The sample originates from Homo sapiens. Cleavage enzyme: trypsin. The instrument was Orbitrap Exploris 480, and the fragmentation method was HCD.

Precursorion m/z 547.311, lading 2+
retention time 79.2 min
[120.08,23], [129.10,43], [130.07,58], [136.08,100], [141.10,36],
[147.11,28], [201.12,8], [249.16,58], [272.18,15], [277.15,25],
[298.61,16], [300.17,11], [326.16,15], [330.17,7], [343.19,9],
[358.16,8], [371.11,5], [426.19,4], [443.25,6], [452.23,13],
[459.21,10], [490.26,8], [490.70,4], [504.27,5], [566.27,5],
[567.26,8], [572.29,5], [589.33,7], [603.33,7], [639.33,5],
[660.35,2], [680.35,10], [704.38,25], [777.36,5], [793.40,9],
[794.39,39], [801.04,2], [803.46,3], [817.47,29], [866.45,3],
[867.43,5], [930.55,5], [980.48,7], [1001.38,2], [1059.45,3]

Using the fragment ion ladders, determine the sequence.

Taking the precursor at m/z 547.311 with its charge of 2+, we get a neutral mass of 1092.607 Da.

In the y series, reading runs from the C-terminus and begins at water plus a proton (19.018):
y1 147.11: +128.09 = K
y? 504.27: +357.16 = a stretch of undetermined residues
y? 603.33: +99.06 = V
y? 704.38: +101.05 = T
y? 817.47: +113.09 = L/I
y? 930.55: +113.08 = L/I
Intact peptide (MH+) less the final y ion: 163.06 = Y

So far the sequence reads YLLTV[gap 357.16]K, with masses in place of the unread parts. Each L may be isoleucine.

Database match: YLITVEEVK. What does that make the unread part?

357.16 Da is EEV, whose residues add up to 357.154.
Whole peptide: calculated 1092.607 Da, measured 1092.607.

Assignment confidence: firm, 99%
Labelled peaks: 136.08 is immonium Y, 249.16 is a(2), 129.10 is y(1)-18, 817.47 is y(7), 147.11 is y(1), 277.15 is b(2), 704.38 is y(6), 459.21 is internal TVEE, 358.16 is internal VEE, 201.12 is internal TV, 603.33 is y(5), 330.17 is internal TVE, 443.25 is internal ITVE, 930.55 is y(8), 504.27 is y(4)